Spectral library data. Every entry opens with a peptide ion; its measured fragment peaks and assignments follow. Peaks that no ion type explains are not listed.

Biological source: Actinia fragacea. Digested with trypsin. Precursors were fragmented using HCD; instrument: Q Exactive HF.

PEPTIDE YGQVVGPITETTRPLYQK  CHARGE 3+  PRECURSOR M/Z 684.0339
1503.819 -> I=8 (y13)
1349.729 -> I=7 (y11)
1236.653 -> I=36 (y10)
1135.607 -> I=18 (y9)
1006.570 -> I=15 (y8)
905.516 -> I=9 (y7)
851.977 -> I=22 (y15(2+) isotope)
851.478 -> I=17 (y15(2+))
801.941 -> I=56 (y14(2+))
752.408 -> I=100 (y13(2+))
743.899 -> I=7 (y13-NH3(2+))
723.897 -> I=40 (y12(2+))
648.369 -> I=15 (y5)
618.829 -> I=19 (y10(2+))
502.263 -> I=9 (int. PLYQ)
448.217 -> I=20 (b4)
438.234 -> I=8 (y3)
420.222 -> I=14 (y3-H2O)
349.149 -> I=71 (b3)
321.155 -> I=9 (a3)
285.154 -> I=14 (int. GQV)
275.171 -> I=7 (y2)
268.165 -> I=9 (int. GPI)
258.144 -> I=10 (y2-NH3)
257.159 -> I=7 (y2-H2O)
221.091 -> I=16 (b2)
211.143 -> I=8 (int. PI)
186.087 -> I=17 (int. GQ)
183.149 -> I=19 (int. PI-CO)
155.081 -> I=17 (int. GP)
147.112 -> I=20 (y1)
136.075 -> I=61 (imm Y)
130.086 -> I=7 (y1-NH3)
129.102 -> I=19 (y1-H2O)
127.086 -> I=8 (int. GP-CO)
101.071 -> I=56 (imm Q)
Confidence in the match: 99%